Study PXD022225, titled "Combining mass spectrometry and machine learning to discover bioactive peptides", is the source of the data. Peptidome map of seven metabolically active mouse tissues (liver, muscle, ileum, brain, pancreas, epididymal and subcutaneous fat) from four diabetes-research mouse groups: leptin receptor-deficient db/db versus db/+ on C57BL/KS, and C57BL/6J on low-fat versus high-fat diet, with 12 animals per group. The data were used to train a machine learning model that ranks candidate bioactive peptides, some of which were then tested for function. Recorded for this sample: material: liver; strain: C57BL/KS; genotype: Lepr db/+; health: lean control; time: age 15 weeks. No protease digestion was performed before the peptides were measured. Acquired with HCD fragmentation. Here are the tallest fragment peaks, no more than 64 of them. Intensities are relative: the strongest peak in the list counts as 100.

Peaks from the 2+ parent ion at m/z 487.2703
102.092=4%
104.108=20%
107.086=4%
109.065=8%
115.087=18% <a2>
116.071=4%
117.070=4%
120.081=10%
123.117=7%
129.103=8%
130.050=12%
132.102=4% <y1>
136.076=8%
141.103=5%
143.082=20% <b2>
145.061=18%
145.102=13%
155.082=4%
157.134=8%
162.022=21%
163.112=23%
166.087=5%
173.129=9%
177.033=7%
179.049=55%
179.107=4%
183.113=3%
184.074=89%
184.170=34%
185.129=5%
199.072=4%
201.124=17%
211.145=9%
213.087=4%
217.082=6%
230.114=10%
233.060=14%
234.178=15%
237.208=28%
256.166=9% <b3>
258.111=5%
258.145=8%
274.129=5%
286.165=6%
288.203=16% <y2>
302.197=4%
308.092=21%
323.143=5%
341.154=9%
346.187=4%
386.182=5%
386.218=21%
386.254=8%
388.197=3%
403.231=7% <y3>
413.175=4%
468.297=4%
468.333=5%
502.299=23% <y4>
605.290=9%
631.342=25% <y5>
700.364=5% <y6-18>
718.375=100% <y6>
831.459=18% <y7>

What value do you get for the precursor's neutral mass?
It is 972.526 Da, since (m/z − 1.00728) × 2 gives that value.

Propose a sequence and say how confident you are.
1. AAISEVDRL (secure, 99%)

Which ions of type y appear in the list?
y1, y2, y3, y4, y5, y6 and y7.

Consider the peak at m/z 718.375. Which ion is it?
Assignment for m/z 718.375: y6, i.e. the last 6 residues (SEVDRL), charge 1+.